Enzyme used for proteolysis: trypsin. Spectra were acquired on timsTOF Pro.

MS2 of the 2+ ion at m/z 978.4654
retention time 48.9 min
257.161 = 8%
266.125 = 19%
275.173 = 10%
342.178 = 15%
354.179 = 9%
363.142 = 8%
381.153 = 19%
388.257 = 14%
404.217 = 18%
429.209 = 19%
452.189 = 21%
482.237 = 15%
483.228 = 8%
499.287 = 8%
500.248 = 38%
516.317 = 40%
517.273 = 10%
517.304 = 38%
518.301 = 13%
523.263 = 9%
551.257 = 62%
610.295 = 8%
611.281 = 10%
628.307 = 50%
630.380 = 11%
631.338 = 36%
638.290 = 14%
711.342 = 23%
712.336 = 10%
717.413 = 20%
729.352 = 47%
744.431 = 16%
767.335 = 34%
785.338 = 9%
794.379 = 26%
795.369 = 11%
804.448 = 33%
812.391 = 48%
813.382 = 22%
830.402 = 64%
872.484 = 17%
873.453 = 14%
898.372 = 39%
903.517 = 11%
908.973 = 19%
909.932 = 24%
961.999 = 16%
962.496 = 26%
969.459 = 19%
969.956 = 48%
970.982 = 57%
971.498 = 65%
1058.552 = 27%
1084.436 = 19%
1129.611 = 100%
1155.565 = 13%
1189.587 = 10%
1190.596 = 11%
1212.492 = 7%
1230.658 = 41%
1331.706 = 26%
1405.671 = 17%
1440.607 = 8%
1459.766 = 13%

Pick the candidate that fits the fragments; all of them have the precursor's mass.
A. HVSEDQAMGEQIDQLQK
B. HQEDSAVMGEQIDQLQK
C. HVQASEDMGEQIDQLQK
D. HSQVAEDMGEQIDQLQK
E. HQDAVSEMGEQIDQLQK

Answer: E
b and y ions with a match: 14 for A, 15 for B, 15 for C, 15 for D and 20 for E.

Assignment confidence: 99%
What each peak is: 257.16: y2-H2O | 266.13: b2 | 275.17: y2 | 363.14: b3-H2O | 381.15: b3 | 388.26: y3 | 452.19: b4 | 499.29: y4-NH3 | 516.32: y4 | 523.26: a5 | 551.26: b5 | 610.30: a6 | 631.34: y5 | 638.29: b6 | 744.43: y6 | 767.34: b7 | 872.48: y7 | 898.37: b8 | 909.93: y16^2 | 969.46: precursor-H2O^2 | 969.96: precursor-NH3^2 | 1058.55: y9 | 1084.44: b10 | 1189.59: y10 | 1190.60: y10 M+1 | 1212.49: b11 | 1405.67: y12 | 1440.61: b13